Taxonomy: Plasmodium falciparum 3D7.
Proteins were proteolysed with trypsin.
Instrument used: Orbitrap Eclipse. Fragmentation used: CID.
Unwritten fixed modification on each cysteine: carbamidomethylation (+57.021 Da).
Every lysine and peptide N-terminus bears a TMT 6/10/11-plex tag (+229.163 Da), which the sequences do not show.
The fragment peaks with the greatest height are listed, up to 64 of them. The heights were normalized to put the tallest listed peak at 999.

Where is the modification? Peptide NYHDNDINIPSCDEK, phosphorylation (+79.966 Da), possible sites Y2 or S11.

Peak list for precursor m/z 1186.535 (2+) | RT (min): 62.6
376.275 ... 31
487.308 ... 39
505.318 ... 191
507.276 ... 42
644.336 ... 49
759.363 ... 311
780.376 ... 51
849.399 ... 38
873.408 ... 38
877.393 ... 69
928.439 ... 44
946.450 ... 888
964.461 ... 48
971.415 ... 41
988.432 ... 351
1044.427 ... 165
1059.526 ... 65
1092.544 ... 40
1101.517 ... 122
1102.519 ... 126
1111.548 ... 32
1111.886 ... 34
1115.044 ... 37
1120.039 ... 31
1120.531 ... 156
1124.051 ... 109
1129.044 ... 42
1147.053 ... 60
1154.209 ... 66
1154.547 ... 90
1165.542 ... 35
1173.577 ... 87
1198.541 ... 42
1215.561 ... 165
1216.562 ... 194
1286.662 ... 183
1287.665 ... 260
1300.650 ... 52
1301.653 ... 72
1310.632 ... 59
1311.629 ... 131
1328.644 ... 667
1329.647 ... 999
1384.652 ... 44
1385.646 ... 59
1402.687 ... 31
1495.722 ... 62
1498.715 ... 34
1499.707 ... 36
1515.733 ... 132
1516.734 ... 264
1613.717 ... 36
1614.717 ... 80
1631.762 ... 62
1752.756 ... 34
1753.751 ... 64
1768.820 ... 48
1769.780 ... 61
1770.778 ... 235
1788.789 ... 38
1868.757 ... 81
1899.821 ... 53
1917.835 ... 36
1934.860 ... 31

The assignment to S11 agrees with b4 at 759.363, b6 at 988.432 and b9 at 1328.644, while the assignment to Y2 does not. Site assignment: S11 (NYHDNDINIPS(ph)CDEK).

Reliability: confident
Fragment ions:
| m/z | ion |
|---|---|
| 376.275 | y1 |
| 487.308 | y2-H2O |
| 505.318 | y2 |
| 507.276 | b2 |
| 644.336 | b3 |
| 759.363 | b4 |
| 780.376 | y4 |
| 849.399 | y5-H3PO4 |
| 873.408 | b5 |
| 946.450 | y6-H3PO4 |
| 971.415 | b6-NH3 |
| 988.432 | b6 |
| 1044.427 | y6 |
| 1059.526 | y7-H3PO4 |
| 1101.517 | b7 |
| 1102.519 | b7 M+1 |
| 1173.577 | y8-H3PO4 |
| 1198.541 | b8-NH3 |
| 1215.561 | b8 |
| 1216.562 | b8 M+1 |
| 1286.662 | y9-H3PO4 |
| 1287.665 | y9-H3PO4 M+1 |
| 1300.650 | a9 |
| 1301.653 | a9 M+1 |
| 1310.632 | b9-H2O |
| 1311.629 | b9-NH3 |
| 1328.644 | b9 |
| 1329.647 | b9 M+1 |
| 1515.733 | y11-H3PO4 |
| 1613.717 | y11 |
| 1769.780 | b13-H3PO4 |